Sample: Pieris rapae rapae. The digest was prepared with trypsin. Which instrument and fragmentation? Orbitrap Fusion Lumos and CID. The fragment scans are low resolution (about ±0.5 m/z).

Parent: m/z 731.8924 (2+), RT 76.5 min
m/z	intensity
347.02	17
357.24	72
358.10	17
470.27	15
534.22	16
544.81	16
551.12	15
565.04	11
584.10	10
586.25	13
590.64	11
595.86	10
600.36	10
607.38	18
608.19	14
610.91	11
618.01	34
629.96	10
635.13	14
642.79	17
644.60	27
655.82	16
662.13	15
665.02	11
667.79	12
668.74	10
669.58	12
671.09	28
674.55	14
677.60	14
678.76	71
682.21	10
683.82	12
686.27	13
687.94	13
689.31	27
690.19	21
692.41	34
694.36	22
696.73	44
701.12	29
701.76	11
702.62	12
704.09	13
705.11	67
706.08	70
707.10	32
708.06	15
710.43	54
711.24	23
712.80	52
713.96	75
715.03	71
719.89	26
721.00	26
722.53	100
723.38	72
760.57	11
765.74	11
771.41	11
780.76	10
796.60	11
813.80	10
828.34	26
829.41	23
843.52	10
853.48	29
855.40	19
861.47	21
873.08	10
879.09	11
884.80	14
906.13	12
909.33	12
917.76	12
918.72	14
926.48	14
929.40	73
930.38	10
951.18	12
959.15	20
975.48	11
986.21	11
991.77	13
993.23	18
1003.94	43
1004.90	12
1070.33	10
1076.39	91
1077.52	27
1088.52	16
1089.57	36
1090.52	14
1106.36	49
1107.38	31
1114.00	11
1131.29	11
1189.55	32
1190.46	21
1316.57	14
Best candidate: SSVIFTDENLPIK (confidence 99%)
Error: -0.9 ppm; From protein: Serpin domain-containing protein (PIBRA_LOCUS6413, A0A9P0XCF0); Location: 113-125; Neutral mass: 1461.770 Da; Order not shown by the fragments: S1-V3, D7-E8, P11-I12
Peaks accounted for: 357.24: y3, 358.10: y3 13C, 470.27: y4, 534.22: b5, 584.10: y5, 635.13: b6, 722.53: parent-H2O^2, 828.34: y7, 929.40: y8, 930.38: y8 13C, 993.23: b9, 1076.39: y9, 1077.52: y9 13C, 1088.52: b10-H2O, 1106.36: b10, 1107.38: b10 13C, 1189.55: y10, 1190.46: y10 13C, 1316.57: b12